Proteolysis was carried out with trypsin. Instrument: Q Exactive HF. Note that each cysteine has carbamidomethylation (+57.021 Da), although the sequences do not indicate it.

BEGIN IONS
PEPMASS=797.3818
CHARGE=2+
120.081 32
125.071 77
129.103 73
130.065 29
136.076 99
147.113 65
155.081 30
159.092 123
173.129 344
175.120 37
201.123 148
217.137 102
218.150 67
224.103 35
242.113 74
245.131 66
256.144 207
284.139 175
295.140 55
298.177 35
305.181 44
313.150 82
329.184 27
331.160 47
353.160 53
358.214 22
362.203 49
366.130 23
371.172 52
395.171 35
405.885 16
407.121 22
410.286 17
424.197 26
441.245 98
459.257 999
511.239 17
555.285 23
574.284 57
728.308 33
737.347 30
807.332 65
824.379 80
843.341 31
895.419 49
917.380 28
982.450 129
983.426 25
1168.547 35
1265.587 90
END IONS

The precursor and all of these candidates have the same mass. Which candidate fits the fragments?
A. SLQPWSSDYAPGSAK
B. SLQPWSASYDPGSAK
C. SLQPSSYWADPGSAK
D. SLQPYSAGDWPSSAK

SLQPWSASYDPGSAK, labeled B. The b and y ions that match come to 11 for A, 13 for B, 10 for C and 8 for D.

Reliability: almost certain
Fragment annotation:
147.113	y1
218.150	y2
305.181	y3
362.203	y4
459.257	y5
574.284	y6
737.347	y7
824.379	y8
895.419	y9
982.450	y10
1265.587	y12
201.123	b2
329.184	b3
129.103	y1-H2O
441.245	y5-H2O
173.129	a2
155.081	internal PG
224.103	internal PGS-H2O
242.113	internal PGS
256.144	internal PW-CO
284.139	internal PW
313.150	internal PGSA
353.160	internal PWS-H2O
366.130	internal SYD
371.172	internal PWS
136.076	Y immonium
159.092	W immonium